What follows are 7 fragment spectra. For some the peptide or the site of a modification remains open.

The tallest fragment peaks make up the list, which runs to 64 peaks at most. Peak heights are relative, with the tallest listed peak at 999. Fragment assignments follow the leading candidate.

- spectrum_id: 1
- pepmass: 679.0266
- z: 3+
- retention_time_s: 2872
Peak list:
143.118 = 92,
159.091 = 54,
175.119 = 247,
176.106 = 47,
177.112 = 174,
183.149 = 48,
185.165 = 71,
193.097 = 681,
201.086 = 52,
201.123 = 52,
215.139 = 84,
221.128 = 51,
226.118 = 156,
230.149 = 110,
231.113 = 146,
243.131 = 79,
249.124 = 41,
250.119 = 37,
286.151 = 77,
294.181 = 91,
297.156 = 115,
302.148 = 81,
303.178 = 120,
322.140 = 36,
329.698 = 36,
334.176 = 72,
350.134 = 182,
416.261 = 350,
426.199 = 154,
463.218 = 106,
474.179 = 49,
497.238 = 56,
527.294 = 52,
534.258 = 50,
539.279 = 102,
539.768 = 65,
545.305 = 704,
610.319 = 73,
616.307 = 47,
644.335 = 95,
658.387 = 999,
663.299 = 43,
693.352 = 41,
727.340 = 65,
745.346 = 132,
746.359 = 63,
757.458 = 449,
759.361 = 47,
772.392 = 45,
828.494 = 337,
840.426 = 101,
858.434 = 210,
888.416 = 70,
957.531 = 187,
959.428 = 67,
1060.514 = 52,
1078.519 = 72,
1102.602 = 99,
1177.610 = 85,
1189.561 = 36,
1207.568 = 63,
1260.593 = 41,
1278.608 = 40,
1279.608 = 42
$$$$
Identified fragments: none
Proposed sequence: unassigned

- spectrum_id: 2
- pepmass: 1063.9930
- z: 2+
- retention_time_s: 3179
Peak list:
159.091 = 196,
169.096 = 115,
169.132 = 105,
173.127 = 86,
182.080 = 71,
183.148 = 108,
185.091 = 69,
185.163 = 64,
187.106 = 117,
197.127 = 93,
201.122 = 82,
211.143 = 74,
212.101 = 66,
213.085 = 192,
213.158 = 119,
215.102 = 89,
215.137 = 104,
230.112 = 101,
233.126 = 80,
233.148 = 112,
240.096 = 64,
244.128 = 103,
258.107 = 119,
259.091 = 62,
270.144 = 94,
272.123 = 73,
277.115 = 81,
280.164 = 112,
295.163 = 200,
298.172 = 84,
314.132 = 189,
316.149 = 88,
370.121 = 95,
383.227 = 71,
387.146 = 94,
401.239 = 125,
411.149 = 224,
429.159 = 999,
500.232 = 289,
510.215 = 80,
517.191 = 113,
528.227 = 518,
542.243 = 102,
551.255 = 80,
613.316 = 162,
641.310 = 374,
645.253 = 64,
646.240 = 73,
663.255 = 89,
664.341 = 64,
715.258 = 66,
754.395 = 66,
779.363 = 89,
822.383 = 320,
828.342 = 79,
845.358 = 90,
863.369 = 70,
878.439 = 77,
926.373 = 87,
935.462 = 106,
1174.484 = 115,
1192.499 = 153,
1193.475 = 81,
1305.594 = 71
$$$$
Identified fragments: 182.080 = y1, 295.163 = y2, 822.383 = y7, 935.462 = y8, 258.107 = b2, 387.146 = b3, 663.255 = b5, 863.369 = b7, 1192.499 = b10, 1305.594 = b11, 240.096 = b2-H2O, 370.121 = b3-NH3, 517.191 = b4-NH3, 645.253 = b5-H2O, 646.240 = b5-NH3, 845.358 = b7-H2O, 1174.484 = b10-H2O, 230.112 = a2, 314.132 = int(PDT), 316.149 = int(TDV), 429.159 = int(PDTD), 528.227 = int(PDTDV), 641.310 = int(PDTDVL)
Proposed sequence: QEEFESIEEALPDTDVLY (fairly confident, 90%)

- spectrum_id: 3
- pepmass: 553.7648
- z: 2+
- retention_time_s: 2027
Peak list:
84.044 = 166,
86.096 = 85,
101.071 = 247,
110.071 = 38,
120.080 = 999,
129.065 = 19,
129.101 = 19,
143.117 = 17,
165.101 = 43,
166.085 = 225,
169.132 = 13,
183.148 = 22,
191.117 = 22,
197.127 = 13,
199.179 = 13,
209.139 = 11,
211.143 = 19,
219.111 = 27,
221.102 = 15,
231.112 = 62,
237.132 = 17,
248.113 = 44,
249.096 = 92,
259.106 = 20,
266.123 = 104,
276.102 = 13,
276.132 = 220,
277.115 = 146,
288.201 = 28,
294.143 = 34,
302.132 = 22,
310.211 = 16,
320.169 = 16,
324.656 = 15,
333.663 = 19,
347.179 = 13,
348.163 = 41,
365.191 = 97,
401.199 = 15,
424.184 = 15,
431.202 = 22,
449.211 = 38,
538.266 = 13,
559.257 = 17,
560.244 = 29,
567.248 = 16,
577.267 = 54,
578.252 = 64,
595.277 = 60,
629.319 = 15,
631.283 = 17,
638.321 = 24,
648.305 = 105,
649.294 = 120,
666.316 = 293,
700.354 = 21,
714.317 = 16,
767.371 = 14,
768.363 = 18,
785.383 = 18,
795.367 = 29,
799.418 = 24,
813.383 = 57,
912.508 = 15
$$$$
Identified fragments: 166.085 = y1, 294.143 = y2, 266.123 = b2, 365.191 = b3, 595.277 = b5, 666.316 = b6, 333.663 = b6^2, 813.383 = b7, 276.132 = y2-H2O, 277.115 = y2-NH3, 424.184 = y3-NH3, 248.113 = b2-H2O, 249.096 = b2-NH3, 347.179 = b3-H2O, 348.163 = b3-NH3, 449.211 = b4-NH3, 577.267 = b5-H2O, 578.252 = b5-NH3, 648.305 = b6-H2O, 649.294 = b6-NH3, 324.656 = b6-H2O^2, 795.367 = b7-H2O, 101.071 = a1, 638.321 = a6, 191.117 = int(AF-CO), 209.139 = int(HV-CO), 219.111 = int(AF), 237.132 = int(HV), 302.132 = int(TEA), 401.199 = int(VTEA), 84.044 = imm E-H2O, 110.071 = imm H, 120.080 = imm F
Proposed sequence: QHVTEAFQF (confident, 99%)

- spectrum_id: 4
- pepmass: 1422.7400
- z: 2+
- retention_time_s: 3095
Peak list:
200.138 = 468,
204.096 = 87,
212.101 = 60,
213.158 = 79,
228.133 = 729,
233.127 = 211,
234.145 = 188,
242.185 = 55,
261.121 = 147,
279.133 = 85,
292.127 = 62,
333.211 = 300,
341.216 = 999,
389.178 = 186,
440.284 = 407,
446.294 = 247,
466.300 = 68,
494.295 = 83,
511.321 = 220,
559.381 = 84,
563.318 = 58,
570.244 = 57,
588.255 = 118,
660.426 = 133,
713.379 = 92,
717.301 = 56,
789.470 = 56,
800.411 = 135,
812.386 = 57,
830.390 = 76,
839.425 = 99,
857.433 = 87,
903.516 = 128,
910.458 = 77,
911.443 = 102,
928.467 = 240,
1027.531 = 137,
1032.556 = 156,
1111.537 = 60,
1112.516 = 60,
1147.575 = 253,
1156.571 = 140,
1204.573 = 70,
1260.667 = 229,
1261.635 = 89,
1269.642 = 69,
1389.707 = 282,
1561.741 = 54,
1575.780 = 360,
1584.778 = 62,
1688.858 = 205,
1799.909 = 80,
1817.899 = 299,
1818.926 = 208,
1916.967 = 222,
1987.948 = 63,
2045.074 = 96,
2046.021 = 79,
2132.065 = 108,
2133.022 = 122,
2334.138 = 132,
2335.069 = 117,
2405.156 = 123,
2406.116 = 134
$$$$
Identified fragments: 234.145 = y2, 333.211 = y3, 446.294 = y4, 559.381 = y5, 660.426 = y6, 789.470 = y7, 903.516 = y8, 1032.556 = y9, 1147.575 = y10, 1260.667 = y11, 1389.707 = y12, 1575.780 = y13, 1688.858 = y14, 1817.899 = y15, 1916.967 = y16, 2132.065 = y19, 2334.138 = y21, 2405.156 = y22, 228.133 = b2, 341.216 = b3, 440.284 = b4, 511.321 = b5, 713.379 = b7, 800.411 = b8, 857.433 = b9, 928.467 = b10, 1027.531 = b11, 1156.571 = b12, 1584.778 = b15, 1799.909 = y15-H2O, 839.425 = b9-H2O, 910.458 = b10-H2O, 200.138 = a2, 213.158 = int(LV)
Proposed sequence: [+57.0215]-GILVASDSGAVELWELDENETLIVSK (leaning, 75%)

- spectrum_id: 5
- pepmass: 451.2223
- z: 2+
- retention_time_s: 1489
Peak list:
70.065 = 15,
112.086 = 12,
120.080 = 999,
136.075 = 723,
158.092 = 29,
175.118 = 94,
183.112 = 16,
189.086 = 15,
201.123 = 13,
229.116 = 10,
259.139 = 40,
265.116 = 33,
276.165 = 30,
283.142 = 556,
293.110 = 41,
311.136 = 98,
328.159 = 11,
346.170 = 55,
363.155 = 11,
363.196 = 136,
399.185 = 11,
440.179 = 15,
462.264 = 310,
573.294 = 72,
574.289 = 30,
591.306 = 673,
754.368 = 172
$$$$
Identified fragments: 175.118 = y1, 276.165 = y2, 363.196 = y3, 462.264 = y4, 591.306 = y5, 754.368 = y6, 311.136 = b2, 440.179 = b3, 158.092 = y1-NH3, 259.139 = y2-NH3, 346.170 = y3-NH3, 573.294 = y5-H2O, 283.142 = a2, 189.086 = int(ST), 201.123 = int(EV-CO), 229.116 = int(EV), 265.116 = int(YE-CO), 293.110 = int(YE), 112.086 = imm R-NH3, 120.080 = imm F, 136.075 = imm Y
Proposed sequence: FYEVSTR (confident, 99%)

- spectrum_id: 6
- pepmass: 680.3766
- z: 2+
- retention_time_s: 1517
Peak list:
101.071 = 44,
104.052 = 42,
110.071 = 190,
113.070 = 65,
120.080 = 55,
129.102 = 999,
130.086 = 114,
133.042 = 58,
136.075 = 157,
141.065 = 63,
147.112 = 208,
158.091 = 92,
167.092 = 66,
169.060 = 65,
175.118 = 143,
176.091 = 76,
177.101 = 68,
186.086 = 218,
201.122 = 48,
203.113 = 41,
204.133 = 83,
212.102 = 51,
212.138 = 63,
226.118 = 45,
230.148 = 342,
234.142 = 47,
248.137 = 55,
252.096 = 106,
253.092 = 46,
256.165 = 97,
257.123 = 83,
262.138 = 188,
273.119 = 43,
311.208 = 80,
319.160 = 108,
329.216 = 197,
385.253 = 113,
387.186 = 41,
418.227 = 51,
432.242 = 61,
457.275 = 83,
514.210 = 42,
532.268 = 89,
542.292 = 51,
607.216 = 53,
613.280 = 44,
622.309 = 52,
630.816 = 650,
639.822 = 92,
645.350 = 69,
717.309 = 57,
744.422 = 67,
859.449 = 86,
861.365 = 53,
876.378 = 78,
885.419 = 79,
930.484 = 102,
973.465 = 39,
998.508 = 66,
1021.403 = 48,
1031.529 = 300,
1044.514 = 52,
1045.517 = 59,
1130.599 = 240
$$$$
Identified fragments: 147.112 = y1, 418.227 = y4, 532.268 = y5, 645.350 = y6, 744.422 = y7, 859.449 = y8, 930.484 = y9, 1031.529 = y10, 1130.599 = y11, 230.148 = b2, 329.216 = b3, 129.102 = y1-H2O, 130.086 = y1-NH3, 212.138 = b2-H2O, 311.208 = b3-H2O, 257.123 = int(NAA), 387.186 = int(VTAD)
Proposed sequence: TKVTADVINAAEK (confident, 99%)

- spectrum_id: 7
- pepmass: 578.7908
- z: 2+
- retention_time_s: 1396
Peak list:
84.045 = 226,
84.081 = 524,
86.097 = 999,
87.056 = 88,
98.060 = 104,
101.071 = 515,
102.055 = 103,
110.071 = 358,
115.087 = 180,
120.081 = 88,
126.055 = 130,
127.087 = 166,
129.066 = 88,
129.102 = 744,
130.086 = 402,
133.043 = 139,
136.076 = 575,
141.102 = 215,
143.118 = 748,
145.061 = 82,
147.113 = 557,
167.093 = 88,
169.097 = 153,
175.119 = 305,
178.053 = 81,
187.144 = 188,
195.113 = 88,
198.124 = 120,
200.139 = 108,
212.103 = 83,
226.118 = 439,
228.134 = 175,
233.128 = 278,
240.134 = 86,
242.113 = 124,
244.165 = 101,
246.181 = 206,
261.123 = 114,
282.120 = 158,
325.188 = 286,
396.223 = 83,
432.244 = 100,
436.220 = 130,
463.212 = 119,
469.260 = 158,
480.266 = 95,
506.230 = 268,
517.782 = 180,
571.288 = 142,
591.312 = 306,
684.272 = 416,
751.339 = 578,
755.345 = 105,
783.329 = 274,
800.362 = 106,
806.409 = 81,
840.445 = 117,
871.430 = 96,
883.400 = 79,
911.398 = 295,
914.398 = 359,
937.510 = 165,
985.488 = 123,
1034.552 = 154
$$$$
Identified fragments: 147.113 = y1, 246.181 = y2, 282.120 = b2, 684.272 = b5, 911.398 = b7, 129.102 = y1-H2O, 130.086 = y1-NH3, 883.400 = a7, 84.045 = imm Q-NH3, 84.081 = imm K-NH3, 101.071 = imm Q, 110.071 = imm H
Proposed sequence: SH[+57.0215]WTDVQVK (tentative, 55%) or [+57.0215]-SHWTDVQVK (doubtful, 30%)
The peaks do not settle the modification site.

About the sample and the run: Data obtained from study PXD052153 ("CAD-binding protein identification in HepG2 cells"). Material from Homo sapiens was analysed. Sample details: strain: HepG2; material: cell lysate; genotype: stable expression of FLAG-tagged CAD; treatment: pull-down with bait FLAG-CAD; extract: anti-FLAG M2 affinity purification, on-bead tryptic digest. Peptides were generated by digestion with trypsin. Fragmentation was carried out by HCD, with Q Exactive as the instrument.